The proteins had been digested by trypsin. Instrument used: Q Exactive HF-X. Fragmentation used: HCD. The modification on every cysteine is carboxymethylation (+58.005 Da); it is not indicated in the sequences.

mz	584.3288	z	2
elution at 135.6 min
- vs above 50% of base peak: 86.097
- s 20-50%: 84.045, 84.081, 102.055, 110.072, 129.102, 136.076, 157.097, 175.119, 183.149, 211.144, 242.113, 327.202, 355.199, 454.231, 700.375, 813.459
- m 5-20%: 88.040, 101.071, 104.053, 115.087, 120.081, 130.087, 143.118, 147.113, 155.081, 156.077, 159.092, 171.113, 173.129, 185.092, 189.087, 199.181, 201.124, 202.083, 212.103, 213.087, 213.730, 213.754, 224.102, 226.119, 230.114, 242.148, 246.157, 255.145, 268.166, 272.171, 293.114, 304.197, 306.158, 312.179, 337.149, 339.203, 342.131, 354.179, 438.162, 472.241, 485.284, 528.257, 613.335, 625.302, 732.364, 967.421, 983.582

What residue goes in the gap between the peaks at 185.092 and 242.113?
Gap 57.021: glycine (G), residue mass 57.021.

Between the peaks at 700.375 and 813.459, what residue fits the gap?
With a residue mass of 113.084, leucine or isoleucine (L/I) matches the gap of 113.084.

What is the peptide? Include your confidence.
SPGIISQAAAPR - 0.99

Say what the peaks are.
86.097 -> immonium L/I | 813.459 -> y8 | 700.375 -> y7 | 242.113 -> b3 | 327.202 -> a4 | 84.045 -> immonium Q-NH3 | 175.119 -> y1 | 157.097 -> a2 | 355.199 -> b4 | 185.092 -> b2 | 101.071 -> immonium Q | 272.171 -> y2 | 485.284 -> y5 | 268.166 -> int(PGI) | 255.145 -> y2-NH3 | 613.335 -> y6 | 224.102 -> b3-H2O